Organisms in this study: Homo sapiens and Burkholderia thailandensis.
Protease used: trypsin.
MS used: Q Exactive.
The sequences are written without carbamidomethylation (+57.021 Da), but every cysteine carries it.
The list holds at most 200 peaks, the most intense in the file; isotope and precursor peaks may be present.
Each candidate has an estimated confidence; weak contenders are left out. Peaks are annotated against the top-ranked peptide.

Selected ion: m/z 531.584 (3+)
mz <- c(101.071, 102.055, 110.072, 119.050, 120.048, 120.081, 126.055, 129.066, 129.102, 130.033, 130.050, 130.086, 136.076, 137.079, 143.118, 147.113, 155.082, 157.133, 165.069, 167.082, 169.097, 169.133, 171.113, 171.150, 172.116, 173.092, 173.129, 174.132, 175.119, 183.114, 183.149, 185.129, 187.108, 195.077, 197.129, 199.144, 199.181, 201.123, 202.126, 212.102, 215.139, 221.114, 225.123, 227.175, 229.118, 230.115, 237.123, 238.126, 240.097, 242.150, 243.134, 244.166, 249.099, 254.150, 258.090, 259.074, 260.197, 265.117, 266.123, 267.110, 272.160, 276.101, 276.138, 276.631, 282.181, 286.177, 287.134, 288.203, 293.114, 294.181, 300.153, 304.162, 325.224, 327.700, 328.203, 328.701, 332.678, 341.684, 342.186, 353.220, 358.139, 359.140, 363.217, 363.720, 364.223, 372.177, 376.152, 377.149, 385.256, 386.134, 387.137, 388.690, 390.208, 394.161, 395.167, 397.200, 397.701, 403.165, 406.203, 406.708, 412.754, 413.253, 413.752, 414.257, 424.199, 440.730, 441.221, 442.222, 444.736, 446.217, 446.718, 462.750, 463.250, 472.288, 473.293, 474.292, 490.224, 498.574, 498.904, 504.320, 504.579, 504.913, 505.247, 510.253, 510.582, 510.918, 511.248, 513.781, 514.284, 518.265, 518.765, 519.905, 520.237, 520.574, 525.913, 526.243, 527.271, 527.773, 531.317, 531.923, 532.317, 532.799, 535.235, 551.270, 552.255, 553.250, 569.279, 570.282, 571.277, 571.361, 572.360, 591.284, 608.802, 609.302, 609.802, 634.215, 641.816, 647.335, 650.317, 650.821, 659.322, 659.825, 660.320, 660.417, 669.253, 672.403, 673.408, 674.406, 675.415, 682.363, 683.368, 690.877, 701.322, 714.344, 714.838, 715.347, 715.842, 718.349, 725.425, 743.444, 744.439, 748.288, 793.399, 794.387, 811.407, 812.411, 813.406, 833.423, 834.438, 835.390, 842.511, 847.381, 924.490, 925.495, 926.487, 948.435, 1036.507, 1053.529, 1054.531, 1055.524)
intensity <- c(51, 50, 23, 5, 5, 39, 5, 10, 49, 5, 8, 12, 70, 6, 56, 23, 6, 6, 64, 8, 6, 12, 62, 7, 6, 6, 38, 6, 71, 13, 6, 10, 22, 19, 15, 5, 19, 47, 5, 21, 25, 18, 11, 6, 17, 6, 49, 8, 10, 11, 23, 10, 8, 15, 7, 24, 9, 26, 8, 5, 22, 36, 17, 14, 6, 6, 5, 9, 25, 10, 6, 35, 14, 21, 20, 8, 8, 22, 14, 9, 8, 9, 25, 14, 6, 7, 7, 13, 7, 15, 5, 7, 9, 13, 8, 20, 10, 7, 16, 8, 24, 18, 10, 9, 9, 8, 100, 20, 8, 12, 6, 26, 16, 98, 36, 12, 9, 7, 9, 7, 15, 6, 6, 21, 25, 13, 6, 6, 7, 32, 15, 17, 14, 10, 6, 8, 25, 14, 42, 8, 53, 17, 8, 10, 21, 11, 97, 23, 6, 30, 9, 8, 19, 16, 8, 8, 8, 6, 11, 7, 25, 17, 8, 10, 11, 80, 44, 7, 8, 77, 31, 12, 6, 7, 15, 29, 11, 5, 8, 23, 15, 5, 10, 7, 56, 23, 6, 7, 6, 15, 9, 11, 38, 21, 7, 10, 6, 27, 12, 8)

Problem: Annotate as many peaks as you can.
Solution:
175.119  y1
304.162  y2
441.221  y3
221.114  y3++
569.279  y4
682.363  y5
341.684  y5++
811.407  y6
406.203  y6++
924.490  y7
462.750  y7++
1053.529  y8
527.271  y8++
608.802  y9++
659.322  y10++
276.101  b2
377.149  b3
669.253  b5
287.134  y2-NH3
551.270  y4-H2O
552.255  y4-NH3
276.138  y4-H2O++
276.631  y4-NH3++
332.678  y5-H2O++
793.399  y6-H2O
794.387  y6-NH3
397.200  y6-H2O++
1036.507  y8-NH3
518.265  y8-H2O++
650.317  y10-H2O++
714.344  y11-H2O++
714.838  y11-NH3++
212.102  b2-CH4SO
258.090  b2-H2O
259.074  b2-NH3
359.140  b3-H2O
847.381  b7-CH4SO
120.048  a1
510.253  precursor-CH4SO+++
525.913  precursor-NH3+++
372.177  int. ELE
376.152  int. TYE-H2O
394.161  int. TYE
395.167  int. QHE
101.071  imm(Q)
102.055  imm(E)
110.072  imm(H)
136.076  imm(Y)
137.079  imm(Y) M+1
342.186  y5++ M+1
397.701  y6-H2O++ M+1
406.708  y6++ M+1
442.222  y3 M+1
463.250  y7++ M+1
518.765  y8-H2O++ M+1
526.243  precursor-NH3+++ M+1
527.773  y8++ M+1
570.282  y4 M+1
609.302  y9++ M+1
609.802  y9++ M+2
650.821  y10-H2O++ M+1
659.825  y10++ M+1
683.368  y5 M+1
812.411  y6 M+1
925.495  y7 M+1
1054.531  y8 M+1

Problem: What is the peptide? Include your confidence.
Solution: M[+15.9949]QTYELEIQHER - 99%

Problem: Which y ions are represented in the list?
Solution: y1, y2, y3, y4, y5, y6, y7, y8, y9 and y10.

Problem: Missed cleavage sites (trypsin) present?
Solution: The peptide contains none.

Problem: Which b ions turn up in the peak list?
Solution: b2, b3 and b5.

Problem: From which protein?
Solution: Succinate dehydrogenase iron-sulfur subunit (C7S16_6537, A0AAW9CNR6, Burkholderia thailandensis), residues 21 to 32.